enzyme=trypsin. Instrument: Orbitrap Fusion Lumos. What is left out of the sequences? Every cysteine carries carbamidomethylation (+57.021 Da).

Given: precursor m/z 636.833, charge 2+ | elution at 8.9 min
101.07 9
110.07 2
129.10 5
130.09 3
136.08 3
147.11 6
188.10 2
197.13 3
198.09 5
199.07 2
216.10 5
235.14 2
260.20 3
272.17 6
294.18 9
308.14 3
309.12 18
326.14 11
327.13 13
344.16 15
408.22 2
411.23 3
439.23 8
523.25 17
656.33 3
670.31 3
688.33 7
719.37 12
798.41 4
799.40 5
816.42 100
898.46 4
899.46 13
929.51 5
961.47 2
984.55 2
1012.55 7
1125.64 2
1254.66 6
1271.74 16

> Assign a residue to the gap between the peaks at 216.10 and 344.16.
Gap 128.06: glutamine (Q), residue mass 128.06.

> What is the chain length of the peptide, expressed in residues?
11 residues.

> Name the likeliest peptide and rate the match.
QSQIPPVNDFK
Estimated confidence: near certain, 99%

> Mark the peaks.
{"101.07": "a1", "129.10": "y1-H2O", "130.09": "y1-NH3", "147.11": "y1", "188.10": "a2", "197.13": "int PV", "198.09": "b2-H2O", "199.07": "b2-NH3", "216.10": "b2", "294.18": "y2", "326.14": "b3-H2O", "327.13": "b3-NH3", "344.16": "b3", "408.22": "int PPVN", "439.23": "b4-H2O", "523.25": "y4", "719.37": "y6", "798.41": "y7-H2O", "799.40": "y7-NH3", "816.42": "y7", "929.51": "y8", "961.47": "b9-H2O"}

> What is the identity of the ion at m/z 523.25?
The ion at m/z 523.25 is y4, corresponding to the last 4 residues (NDFK), charge 1+.

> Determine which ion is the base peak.
Peak at m/z 816.42, assigned y7: the last 7 residues (PPVNDFK), charge 1+.

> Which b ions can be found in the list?
b2 and b3.

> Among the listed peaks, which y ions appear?
y1, y2, y4, y6, y7 and y8.